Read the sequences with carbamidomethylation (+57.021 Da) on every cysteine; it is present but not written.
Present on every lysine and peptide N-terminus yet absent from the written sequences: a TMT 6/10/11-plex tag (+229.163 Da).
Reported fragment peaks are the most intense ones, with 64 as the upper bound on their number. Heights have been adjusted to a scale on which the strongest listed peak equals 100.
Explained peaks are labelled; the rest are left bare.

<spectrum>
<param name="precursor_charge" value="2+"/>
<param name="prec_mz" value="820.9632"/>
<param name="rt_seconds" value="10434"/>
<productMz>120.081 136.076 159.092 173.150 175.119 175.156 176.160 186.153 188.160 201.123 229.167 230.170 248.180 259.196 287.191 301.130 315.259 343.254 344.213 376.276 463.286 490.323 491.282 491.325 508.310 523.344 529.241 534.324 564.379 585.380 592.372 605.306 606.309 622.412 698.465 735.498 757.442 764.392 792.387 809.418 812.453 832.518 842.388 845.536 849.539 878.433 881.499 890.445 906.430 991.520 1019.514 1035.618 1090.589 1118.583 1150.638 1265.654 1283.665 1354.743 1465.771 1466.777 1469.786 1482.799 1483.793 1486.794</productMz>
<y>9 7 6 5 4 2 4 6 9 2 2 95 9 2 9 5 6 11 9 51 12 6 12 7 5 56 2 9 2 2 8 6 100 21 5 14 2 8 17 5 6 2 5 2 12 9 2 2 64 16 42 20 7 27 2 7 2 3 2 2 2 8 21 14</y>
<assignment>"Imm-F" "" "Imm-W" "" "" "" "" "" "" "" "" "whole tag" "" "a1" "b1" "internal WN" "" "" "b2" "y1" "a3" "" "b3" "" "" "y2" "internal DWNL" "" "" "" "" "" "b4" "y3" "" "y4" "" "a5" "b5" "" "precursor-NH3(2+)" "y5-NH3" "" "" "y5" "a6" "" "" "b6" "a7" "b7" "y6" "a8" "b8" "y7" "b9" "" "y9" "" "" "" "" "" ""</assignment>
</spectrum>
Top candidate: GGFDWNLVFK (high, 99%)
Molecular formula: C74[13C]8H119N15[15N]2O18
Calculated monoisotopic mass: 1639.9128 Da
Matched intensity: 77%
Backbone bonds with an ion: 9 of 9
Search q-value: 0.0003
Protein: Polypeptide N-acetylgalactosaminyltransferase 2 (GALNT2, Q10471)
Residues: 272-281
Observed mass: 1639.912 Da
Order not shown by the fragments: none

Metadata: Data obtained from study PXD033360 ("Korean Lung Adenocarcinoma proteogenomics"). The origin of the sample is Homo sapiens. enzyme=trypsin. The mass spectrometer used was Q Exactive, with HCD as the fragmentation method.